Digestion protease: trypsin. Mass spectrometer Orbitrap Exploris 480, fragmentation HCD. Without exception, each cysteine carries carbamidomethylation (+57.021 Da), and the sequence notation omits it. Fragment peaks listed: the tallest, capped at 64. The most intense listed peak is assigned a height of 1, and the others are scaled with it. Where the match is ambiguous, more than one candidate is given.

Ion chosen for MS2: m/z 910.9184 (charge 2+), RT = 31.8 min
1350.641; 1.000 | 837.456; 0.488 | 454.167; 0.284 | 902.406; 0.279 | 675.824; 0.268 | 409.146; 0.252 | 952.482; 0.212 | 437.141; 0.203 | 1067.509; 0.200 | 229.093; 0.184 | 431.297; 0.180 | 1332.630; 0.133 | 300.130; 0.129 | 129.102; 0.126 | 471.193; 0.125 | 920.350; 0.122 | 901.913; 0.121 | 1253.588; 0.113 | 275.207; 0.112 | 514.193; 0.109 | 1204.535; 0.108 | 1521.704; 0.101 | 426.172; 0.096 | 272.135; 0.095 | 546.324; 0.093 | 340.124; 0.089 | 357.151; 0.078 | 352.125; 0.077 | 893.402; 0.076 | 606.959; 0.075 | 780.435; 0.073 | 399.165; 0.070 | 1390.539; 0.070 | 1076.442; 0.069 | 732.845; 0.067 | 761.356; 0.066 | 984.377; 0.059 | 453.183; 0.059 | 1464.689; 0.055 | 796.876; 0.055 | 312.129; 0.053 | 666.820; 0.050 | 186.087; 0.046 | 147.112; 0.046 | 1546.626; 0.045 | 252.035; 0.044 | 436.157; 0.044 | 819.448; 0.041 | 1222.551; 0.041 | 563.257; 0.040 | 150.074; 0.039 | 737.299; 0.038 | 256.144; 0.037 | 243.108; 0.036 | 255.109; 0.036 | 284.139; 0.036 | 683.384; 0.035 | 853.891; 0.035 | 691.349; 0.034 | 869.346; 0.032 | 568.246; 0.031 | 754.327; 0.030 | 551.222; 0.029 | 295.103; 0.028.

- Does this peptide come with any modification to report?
  Modifications to report: none.

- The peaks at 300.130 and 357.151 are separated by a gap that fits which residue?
  Between the peaks lies a gap of 57.021, matching glycine (G), for which the residue mass is 57.021.

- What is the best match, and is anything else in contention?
  GGNAGNPWDDGPHDGVKK (prob. 0.99)

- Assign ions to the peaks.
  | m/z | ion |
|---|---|
| 147.112 | y1 |
| 275.207 | y2 |
| 431.297 | y4 |
| 546.324 | y5 |
| 683.384 | y6 |
| 780.435 | y7 |
| 837.456 | y8 |
| 952.482 | y9 |
| 1067.509 | y10 |
| 1253.588 | y11 |
| 1350.641 | y12 |
| 675.824 | y12(2+) |
| 1464.689 | y13 |
| 732.845 | y13(2+) |
| 1521.704 | y14 |
| 761.356 | y14(2+) |
| 796.876 | y15(2+) |
| 853.891 | y16(2+) |
| 229.093 | b3 |
| 300.130 | b4 |
| 357.151 | b5 |
| 471.193 | b6 |
| 568.246 | b7 |
| 754.327 | b8 |
| 869.346 | b9 |
| 984.377 | b10 |
| 1390.539 | b14 |
| 1546.626 | b16 |
| 129.102 | y1-H2O |
| 819.448 | y8-H2O |
| 1332.630 | y12-H2O |
| 666.820 | y12-H2O(2+) |
| 340.124 | b5-NH3 |
| 453.183 | b6-H2O |
| 454.167 | b6-NH3 |
| 551.222 | b7-NH3 |
| 737.299 | b8-NH3 |
| 272.135 | a4 |
| 901.913 | p-H2O(2+) |
| 902.406 | p-NH3(2+) |
| 186.087 | NA internal |
| 243.108 | GNA internal |
| 256.144 | PW-CO internal |
| 284.139 | PW internal |
| 399.165 | PWD internal |
| 514.193 | PWDD internal |

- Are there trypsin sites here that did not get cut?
  Yes, 1: after K17.